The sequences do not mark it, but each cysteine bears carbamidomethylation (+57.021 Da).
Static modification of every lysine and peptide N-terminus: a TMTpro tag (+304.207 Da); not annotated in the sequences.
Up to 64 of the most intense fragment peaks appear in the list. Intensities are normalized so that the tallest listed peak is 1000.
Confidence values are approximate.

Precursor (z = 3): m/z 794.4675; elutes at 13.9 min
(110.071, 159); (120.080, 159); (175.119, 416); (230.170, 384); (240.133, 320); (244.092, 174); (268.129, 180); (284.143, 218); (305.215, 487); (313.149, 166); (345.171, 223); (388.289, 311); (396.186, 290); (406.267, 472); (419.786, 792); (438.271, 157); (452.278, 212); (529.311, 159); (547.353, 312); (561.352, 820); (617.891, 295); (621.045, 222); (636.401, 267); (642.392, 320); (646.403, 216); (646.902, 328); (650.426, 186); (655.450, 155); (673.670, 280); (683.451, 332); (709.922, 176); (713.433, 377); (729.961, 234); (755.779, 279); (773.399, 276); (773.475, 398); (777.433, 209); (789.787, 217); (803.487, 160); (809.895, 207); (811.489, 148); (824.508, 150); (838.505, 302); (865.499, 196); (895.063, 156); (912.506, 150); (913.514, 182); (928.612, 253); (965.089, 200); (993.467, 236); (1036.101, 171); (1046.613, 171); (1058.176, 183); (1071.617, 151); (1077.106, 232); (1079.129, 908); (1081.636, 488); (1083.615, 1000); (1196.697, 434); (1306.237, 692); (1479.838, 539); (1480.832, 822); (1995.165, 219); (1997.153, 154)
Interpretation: TKPWIGLAEALGTLM[+15.9949]R
Confidence: 99%
Chemical formula: C96[13C]14H183N23[15N]4O28S | Monoisotopic mass: 2380.3798 Da | Precursor error: +0.4 ppm | Explained intensity: 45% | Bonds covered: 9 of 15 | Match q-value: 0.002 | From protein: D-3-phosphoglycerate dehydrogenase (PHGDH, O43175) | Location: 329-344 | Species: Homo sapiens | Neutral mass: 2380.381 Da | Specificity: one end was not made by the enzyme | Residues the ladder does not order: P3-W4, L7-E9, G12-M15
Identified fragments: 175.119 -> y1, 777.433 -> y7, 406.267 -> b1, 419.786 -> b2^2+, 561.352 -> b4^2+, 617.891 -> b5^2+, 646.403 -> b6^2+, 838.505 -> b10^2+, 895.063 -> b11^2+, 529.311 -> y5-CH4SO, 642.392 -> y6-CH4SO, 713.433 -> y7-CH4SO, 913.514 -> y9-CH4SO, 1083.615 -> y11-CH4SO, 1196.697 -> y12-CH4SO, 1479.838 -> y14-CH4SO, 729.961 -> b8-NH3^2+, 965.089 -> b13-H2O^2+, 305.215 -> cleaved tag, 646.902 -> b6^2+ 13C, 1480.832 -> y14-CH4SO 13C

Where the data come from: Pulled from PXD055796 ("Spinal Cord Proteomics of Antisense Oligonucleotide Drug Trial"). This sample is of Homo sapiens origin. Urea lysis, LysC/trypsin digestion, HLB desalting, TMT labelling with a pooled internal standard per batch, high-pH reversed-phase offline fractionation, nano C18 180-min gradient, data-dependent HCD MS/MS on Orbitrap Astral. The sample: run type: fraction series; material: spinal cord tissue; extract: high-pH reversed-phase peptide fraction; fraction: 54. The protease used was trypsin. Instrument: Orbitrap Astral (fragmentation by HCD).